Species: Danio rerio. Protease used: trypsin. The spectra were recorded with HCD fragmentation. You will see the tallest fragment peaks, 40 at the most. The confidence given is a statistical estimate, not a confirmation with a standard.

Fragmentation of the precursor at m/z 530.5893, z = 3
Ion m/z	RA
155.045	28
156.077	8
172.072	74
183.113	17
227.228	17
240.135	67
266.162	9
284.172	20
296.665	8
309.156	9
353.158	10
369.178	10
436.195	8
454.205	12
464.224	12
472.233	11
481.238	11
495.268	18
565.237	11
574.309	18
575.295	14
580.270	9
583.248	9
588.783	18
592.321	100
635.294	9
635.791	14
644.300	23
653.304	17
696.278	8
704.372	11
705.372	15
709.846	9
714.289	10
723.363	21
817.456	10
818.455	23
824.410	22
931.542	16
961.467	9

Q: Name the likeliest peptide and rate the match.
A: GNIETNHTMPPNHK (prob. 99%)

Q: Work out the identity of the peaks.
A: 155.045 is b(2)-17, 172.072 is b(2), 266.162 is y(2)-18, 284.172 is y(2), 296.665 is y(5)^2+, 309.156 is int(PPN), 353.158 is int(TNH), 454.205 is int(TNHT), 472.233 is y(8)-18^2+, 481.238 is y(8)^2+, 495.268 is y(4), 575.295 is y(5)-17, 580.270 is y(10)-17^2+, 588.783 is y(10)^2+, 592.321 is y(5), 644.300 is y(11)-18^2+, 653.304 is y(11)^2+, 709.846 is y(12)^2+, 723.363 is y(6), 824.410 is y(7), 961.467 is y(8)

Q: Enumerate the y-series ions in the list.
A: y2, y4, y5, y6, y7, y8, y10, y11 and y12.

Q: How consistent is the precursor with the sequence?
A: The calculated m/z equals 530.5878; accordingly, the error equals +2.8 ppm.

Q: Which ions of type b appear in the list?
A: b2.